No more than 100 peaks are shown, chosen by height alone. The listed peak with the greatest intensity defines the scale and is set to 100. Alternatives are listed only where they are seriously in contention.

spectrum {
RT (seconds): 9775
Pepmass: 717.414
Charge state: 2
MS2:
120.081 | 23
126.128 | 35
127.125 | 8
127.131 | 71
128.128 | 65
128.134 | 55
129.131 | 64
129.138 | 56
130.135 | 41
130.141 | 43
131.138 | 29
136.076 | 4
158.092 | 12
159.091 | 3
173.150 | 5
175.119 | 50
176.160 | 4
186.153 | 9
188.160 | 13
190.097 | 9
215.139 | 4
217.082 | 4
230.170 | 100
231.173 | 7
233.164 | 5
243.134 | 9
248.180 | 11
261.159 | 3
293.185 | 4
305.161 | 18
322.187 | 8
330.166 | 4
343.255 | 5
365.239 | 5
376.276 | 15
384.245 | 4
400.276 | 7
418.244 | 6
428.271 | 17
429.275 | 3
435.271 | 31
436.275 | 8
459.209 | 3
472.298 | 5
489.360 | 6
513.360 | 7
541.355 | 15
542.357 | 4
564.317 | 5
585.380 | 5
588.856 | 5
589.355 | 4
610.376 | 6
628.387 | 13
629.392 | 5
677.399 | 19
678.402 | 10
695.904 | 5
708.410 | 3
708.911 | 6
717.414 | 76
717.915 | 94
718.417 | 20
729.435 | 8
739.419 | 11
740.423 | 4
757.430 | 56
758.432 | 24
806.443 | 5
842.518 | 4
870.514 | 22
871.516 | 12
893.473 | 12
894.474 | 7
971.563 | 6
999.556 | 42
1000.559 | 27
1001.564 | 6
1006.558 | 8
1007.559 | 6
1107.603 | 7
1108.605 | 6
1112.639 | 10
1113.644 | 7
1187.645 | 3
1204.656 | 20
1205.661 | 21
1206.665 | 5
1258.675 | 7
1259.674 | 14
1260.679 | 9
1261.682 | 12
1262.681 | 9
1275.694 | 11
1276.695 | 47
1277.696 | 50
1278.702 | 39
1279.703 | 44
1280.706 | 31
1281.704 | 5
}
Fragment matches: 120.081: immonium F, 126.128: reporter, 127.125: reporter, 127.131: reporter, 128.128: reporter, 128.134: reporter, 129.131: reporter, 129.138: reporter, 130.135: reporter, 130.141: reporter, 131.138: reporter, 158.092: y1-NH3, 175.119: y1, 215.139: int(TL), 217.082: int(SE), 230.170: whole tag, 231.173: whole tag 13C, 233.164: int(LF-CO), 243.134: int(EI), 261.159: int(LF), 305.161: y2-NH3, 322.187: y2, 330.166: int(LSE), 400.276: a2, 418.244: y3-NH3, 428.271: b2, 429.275: b2 13C, 435.271: y3, 436.275: y3 13C, 459.209: int(SEIE), 513.360: a3, 541.355: b3, 542.357: b3 13C, 564.317: y4, 610.376: b4-H2O, 628.387: b4, 629.392: b4 13C, 677.399: y5, 678.402: y5 13C, 708.410: precursor-H2O++, 717.414: precursor++, 717.915: precursor++ 13C, 718.417: precursor++ 13C2, 729.435: a5, 739.419: b5-H2O, 740.423: b5-H2O 13C, 757.430: b5, 758.432: b5 13C, 806.443: y6, 842.518: a6, 870.514: b6, 871.516: b6 13C, 893.473: y7, 894.474: y7 13C, 971.563: a7, 999.556: b7, 1000.559: b7 13C, 1001.564: b7 13C2, 1006.558: y8, 1007.559: y8 13C, 1107.603: y9, 1108.605: y9 13C, 1112.639: b8, 1113.644: b8 13C
Candidate: [TMT6plex]-PTLSEIELFR - 99%
Molecular formula: C63[13C]4H109N14[15N]O19
Calculated mass: 1432.8129 Da
Taxon: Homo sapiens
Observed mass: 1432.813 Da
Residues whose order the peaks leave open: none

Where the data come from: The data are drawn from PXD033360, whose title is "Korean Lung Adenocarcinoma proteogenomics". The biological source of the sample is Homo sapiens. The digestion used trypsin. Spectra were recorded on Q Exactive using HCD fragmentation.